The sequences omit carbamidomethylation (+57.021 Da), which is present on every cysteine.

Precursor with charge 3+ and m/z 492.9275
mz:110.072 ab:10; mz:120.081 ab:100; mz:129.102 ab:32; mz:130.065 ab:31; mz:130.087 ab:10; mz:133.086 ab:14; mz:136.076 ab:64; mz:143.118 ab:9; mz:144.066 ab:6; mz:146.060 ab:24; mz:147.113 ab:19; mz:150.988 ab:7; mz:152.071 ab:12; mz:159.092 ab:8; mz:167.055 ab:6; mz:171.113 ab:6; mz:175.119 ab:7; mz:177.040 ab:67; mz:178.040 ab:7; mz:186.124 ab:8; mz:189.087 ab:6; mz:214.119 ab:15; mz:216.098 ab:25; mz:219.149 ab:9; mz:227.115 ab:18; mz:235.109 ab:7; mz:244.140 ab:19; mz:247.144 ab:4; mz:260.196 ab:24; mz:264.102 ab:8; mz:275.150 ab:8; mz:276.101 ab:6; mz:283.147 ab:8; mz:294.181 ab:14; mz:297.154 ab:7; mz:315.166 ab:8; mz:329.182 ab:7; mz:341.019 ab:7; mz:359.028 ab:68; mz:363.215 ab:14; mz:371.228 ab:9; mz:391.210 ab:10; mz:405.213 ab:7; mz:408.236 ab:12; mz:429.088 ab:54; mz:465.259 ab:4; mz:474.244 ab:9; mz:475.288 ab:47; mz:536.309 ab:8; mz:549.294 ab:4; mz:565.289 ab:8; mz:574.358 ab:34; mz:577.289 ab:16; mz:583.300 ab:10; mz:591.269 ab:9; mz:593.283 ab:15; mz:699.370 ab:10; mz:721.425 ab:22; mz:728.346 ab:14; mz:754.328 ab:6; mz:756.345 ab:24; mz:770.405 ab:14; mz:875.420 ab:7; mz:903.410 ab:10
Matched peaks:
- immonium F, 120.081
- y1-H2O, 129.102
- y1-NH3, 130.087
- immonium Y, 136.076
- y1, 147.113
- immonium W, 159.092
- int(SQ), 216.098
- int(FV-CO), 219.149
- b2-NH3, 227.115
- b2, 244.140
- int(FV), 247.144
- y2, 260.196
- int(VSQ-H2O), 297.154
- int(VSQ), 315.166
- int(SQL), 329.182
- a3, 363.215
- y3-NH3, 371.228
- b3, 391.210
- y4, 475.288
- a4, 565.289
- y5, 574.358
- b4, 593.283
- y6, 721.425
- b5, 756.345
- a6, 875.420
- b6, 903.410
Suggested sequence: SRFW(ox)YFVSQLK
Confidence in the match: medium
Alternatives: none
Observed mass: 1475.761 Da

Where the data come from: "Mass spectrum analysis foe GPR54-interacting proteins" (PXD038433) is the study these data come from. Source species: Mus musculus. The sample: strain: RAW264.7; material: macrophage cell line whole-cell lysate; time: 20 minutes; extract: anti-Gpr54 immunoprecipitation, on-bead tryptic digest. The protease here was trypsin. Instrument used: Q Exactive. Fragmentation used: HCD.